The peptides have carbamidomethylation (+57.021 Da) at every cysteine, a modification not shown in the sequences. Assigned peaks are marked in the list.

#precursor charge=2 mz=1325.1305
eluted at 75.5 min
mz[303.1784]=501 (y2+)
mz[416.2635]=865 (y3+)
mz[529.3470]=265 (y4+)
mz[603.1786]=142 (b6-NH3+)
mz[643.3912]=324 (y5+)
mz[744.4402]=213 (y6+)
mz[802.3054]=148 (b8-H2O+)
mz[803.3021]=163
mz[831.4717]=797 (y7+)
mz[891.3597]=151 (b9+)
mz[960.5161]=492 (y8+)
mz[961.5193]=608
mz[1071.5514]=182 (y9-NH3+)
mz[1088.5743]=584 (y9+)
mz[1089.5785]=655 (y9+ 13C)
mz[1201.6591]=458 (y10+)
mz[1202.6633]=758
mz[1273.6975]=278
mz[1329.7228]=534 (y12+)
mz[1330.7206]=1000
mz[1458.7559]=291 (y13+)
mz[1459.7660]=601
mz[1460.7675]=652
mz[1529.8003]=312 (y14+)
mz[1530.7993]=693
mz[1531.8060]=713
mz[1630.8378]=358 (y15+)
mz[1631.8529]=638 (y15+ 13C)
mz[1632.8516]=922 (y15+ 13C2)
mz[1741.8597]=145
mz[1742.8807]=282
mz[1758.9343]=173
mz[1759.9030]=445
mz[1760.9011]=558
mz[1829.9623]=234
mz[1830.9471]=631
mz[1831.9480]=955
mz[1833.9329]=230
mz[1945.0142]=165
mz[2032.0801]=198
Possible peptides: {"NAN[+0.9840]DGM[+15.9949]SLAQTAEGALQESTNILQR": "55%", "N[+0.9840]ANDGM[+15.9949]SLAQTAEGALQESTNILQR": "40%"}
From protein: Flagellin (fliC, Q884Y7)
Measured neutral mass: 2648.246 Da

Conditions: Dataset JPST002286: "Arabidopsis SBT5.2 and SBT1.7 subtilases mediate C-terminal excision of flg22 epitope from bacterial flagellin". Apoplastic fluid or o-chlorophenol-extracted culture medium proteins (or gel pieces) reduced with TCEP, alkylated, Lys-C/trypsin digested, C18 desalted; flagellin digests extracted without trypsin. Nano-LC C18, Q Exactive DDA, HCD top10. The proteins had been digested by trypsin. Run on Q Exactive, fragmented with HCD.